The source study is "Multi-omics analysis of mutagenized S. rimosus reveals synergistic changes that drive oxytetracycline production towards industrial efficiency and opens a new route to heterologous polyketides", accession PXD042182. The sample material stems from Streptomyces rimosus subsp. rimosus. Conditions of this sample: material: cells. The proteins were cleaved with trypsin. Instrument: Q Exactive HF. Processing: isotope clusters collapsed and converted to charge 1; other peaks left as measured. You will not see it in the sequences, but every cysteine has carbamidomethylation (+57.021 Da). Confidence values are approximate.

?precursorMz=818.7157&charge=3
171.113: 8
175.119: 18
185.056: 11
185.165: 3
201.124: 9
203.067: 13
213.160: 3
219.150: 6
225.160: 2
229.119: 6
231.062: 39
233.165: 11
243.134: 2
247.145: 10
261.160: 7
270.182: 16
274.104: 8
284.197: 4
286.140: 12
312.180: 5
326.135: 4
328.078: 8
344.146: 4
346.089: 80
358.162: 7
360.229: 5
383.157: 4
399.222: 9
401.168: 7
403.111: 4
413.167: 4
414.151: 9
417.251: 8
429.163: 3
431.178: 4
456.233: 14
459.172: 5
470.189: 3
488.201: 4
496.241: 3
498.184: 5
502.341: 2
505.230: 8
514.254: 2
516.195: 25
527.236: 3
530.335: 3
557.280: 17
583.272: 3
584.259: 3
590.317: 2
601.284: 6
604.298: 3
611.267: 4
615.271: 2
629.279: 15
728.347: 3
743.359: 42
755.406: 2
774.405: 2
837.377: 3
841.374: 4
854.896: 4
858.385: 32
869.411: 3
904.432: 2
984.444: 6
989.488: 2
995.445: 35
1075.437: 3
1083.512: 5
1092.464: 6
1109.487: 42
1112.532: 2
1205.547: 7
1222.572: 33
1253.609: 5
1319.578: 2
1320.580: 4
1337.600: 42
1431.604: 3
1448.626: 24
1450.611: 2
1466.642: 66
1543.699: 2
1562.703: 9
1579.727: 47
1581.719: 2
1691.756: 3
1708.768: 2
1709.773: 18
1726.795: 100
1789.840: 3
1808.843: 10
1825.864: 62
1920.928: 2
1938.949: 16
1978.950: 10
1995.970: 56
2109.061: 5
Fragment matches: {"175.119": "y1", "312.180": "y2", "456.233": "y4", "557.280": "y5", "743.359": "y6", "858.385": "y7", "995.445": "y8", "1109.487": "y9", "1222.572": "y10", "1337.600": "y11", "1466.642": "y12", "1579.727": "y13", "1726.795": "y14", "1825.864": "y15", "1938.949": "y16", "1995.970": "y17", "2109.061": "y18", "231.062": "b2", "346.089": "b3", "459.172": "b4", "516.195": "b5", "629.279": "b6", "728.347": "b7", "1092.464": "y9-NH3", "1205.547": "y10-NH3", "1319.578": "y11-H2O", "1320.580": "y11-NH3", "1448.626": "y12-H2O", "1562.703": "y13-NH3", "1709.773": "y14-NH3", "854.896": "y14-H2O(2+)", "1808.843": "y15-NH3", "904.432": "y15-H2O(2+)", "1920.928": "y16-H2O", "1978.950": "y17-NH3", "989.488": "y17-H2O(2+)", "328.078": "b3-H2O", "498.184": "b5-H2O", "611.267": "b6-H2O", "203.067": "a2", "431.178": "a4", "488.201": "a5", "601.284": "a6", "171.113": "internal LG", "185.165": "internal LV-CO", "201.124": "internal DL-CO", "213.160": "internal LV", "219.150": "internal VF-CO", "229.119": "internal DL", "233.165": "internal FI-CO", "243.134": "internal IE", "247.145": "internal VF", "261.160": "internal FI", "270.182": "internal GLV", "284.197": "internal LGL", "286.140": "internal DLG", "344.146": "internal DDL", "358.162": "internal IED", "360.229": "internal LVF", "399.222": "internal DLGL", "401.168": "internal DDLG", "417.251": "internal GLVF", "505.230": "internal FIED"}
Likeliest peptide: DDDLGLVFIEDLNHDWTGSHR
Posterior probability: 0.99
Formula: C107H156N30O37; Intensity explained: 89%; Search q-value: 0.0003; Source protein: phospholipase C (plcN1, A0ABY3YUT3); Protein positions: 104-124; Species: Streptomyces rimosus